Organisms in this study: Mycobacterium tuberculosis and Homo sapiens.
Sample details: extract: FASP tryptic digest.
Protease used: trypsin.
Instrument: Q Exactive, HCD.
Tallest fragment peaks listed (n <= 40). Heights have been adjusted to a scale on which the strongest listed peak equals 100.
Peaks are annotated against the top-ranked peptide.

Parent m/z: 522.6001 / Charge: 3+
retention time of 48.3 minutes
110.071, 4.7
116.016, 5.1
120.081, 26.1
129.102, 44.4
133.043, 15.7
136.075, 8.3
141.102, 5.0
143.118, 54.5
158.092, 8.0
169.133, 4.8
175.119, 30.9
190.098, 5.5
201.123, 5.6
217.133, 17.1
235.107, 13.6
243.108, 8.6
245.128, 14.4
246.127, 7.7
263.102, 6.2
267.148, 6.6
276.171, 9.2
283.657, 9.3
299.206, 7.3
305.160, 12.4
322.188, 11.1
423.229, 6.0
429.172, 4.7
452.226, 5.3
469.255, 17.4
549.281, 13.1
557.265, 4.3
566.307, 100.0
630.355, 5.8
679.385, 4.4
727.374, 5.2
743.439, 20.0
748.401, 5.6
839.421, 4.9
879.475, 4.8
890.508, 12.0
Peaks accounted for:
| m/z | ion |
|---|---|
| 175.119 | y1 +R |
| 322.188 | y2 +F |
| 469.255 | y3 +F |
| 566.307 | y4 +P |
| 283.657 | y4^2 |
| 679.385 | y5 +I |
| 839.421 | y6 +C[+57.0215] |
| 299.206 | b2 +[+57.0215]-IK |
| 727.374 | b6 |
| 158.092 | y1-NH3 |
| 305.160 | y2-NH3 |
| 452.226 | y3-NH3 |
| 141.102 | b2-H2O^2 |
| 143.118 | a1 |
| 217.133 | internal PF-CO |
| 243.108 | internal NQ |
| 245.128 | internal PF |
| 429.172 | internal NQAD |
| 120.081 | F immonium |
| 133.043 | C(cam) immonium |
Call: [+57.0215]-IKNQADC[+57.0215]IPFFR
Chance of being right: 55%
Other possibilities: IK[+57.0215]NQADC[+57.0215]IPFFR, 15%; another sequence or form, 30%
These differ only in where the modification sits.